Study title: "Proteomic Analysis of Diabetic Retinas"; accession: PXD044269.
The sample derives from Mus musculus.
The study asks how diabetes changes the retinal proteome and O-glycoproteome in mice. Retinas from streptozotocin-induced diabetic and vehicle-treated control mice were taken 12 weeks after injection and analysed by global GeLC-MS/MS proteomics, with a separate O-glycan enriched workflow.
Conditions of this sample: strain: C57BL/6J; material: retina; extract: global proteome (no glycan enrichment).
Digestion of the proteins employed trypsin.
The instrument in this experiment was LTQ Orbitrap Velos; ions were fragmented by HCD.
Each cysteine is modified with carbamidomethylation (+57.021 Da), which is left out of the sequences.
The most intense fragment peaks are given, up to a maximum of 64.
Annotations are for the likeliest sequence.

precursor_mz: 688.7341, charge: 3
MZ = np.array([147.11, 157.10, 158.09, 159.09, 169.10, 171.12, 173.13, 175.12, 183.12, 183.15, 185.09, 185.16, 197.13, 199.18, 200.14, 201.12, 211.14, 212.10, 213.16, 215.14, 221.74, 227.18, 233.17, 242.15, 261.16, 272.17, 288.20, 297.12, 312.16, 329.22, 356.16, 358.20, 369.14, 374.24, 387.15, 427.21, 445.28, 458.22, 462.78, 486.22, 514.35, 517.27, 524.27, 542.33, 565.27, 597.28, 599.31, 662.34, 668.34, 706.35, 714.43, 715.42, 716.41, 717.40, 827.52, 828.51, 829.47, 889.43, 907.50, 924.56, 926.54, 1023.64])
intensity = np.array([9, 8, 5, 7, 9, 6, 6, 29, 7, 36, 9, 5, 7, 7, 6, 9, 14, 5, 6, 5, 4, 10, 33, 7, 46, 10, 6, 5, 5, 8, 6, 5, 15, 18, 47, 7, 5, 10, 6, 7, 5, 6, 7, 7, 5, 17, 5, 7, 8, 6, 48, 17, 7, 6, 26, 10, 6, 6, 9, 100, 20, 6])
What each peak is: {"y1 +R": 175.12, "y2 +L": 288.20, "y6": 714.43, "y7 +L": 827.52, "y8 +P": 924.56, "y8^2": 462.78, "y9 +V": 1023.64, "b2 +LF": 261.16, "b3 +L": 374.24, "b4 +A": 445.28, "b5 +P": 542.33, "b9": 926.54, "y1-17": 158.09, "a2": 233.17, "internal-AP": 169.10, "internal-PL-28": 183.15, "internal-PS": 185.09, "internal-VP": 197.13, "internal-LL-28": 199.18, "internal-PL": 211.14, "internal-LL": 227.18, "internal-QL": 242.15, "internal-PSSD": 387.15, "internal-PSSDV": 486.22, "internal-PLPSSD": 597.28}
What it could be:
1) LFLAPLPSSDVPLGQQLLR: 99%
Molecular formula: C96H158N24O26
Error: +1.2 ppm
Backbone bonds with an ion: 11 of 18
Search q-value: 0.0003
From protein: Arf-GAP with GTPase, ANK repeat and PH domain-containing protein 3 (Agap3, Q8VHH5)
Protein positions: 772-790
Precursor neutral mass: 2063.180 Da
Order not shown by the fragments: L1-F2, L6-S9, G14-L17